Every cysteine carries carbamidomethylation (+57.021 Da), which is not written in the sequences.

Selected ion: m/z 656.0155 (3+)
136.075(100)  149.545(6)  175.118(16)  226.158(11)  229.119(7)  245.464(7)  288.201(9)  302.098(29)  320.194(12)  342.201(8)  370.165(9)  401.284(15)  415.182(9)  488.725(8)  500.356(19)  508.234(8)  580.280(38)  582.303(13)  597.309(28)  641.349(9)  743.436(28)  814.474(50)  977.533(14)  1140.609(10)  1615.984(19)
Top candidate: N[Deamidated]ADLILANYYANEVLLR
P(correct): 95%
Also possible: none in contention
Elemental formula: C89H140N22O28
Share of listed intensity explained: 67%
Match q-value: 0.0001
Protein: Curved DNA-binding protein (SMACR_01860, A0A8S8ZYR5)
Protein positions: 145-161
Marked peaks:
| m/z | ion |
|---|---|
| 136.075 | imm(Y) |
| 175.118 | y1 |
| 229.119 | internal DL |
| 288.201 | y2 |
| 302.098 | b3 |
| 342.201 | internal DLI |
| 401.284 | y3 |
| 415.182 | b4 |
| 500.356 | y4 |
| 641.349 | b6 |
| 743.436 | y6 |
| 814.474 | y7 |
| 977.533 | y8 |
| 1140.609 | y9 |

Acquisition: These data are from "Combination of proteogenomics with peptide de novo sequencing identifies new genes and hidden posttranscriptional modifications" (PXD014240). In terms of species, the sample is from Sordaria macrospora. Experimental condition: strain: R19027 (wild type); genotype: wild type; genome: PRJNA391581; material: mycelium; time: 7 days; medium: BMM liquid medium; method: trypsin digestion, pH 8. Proteolytic enzyme: trypsin.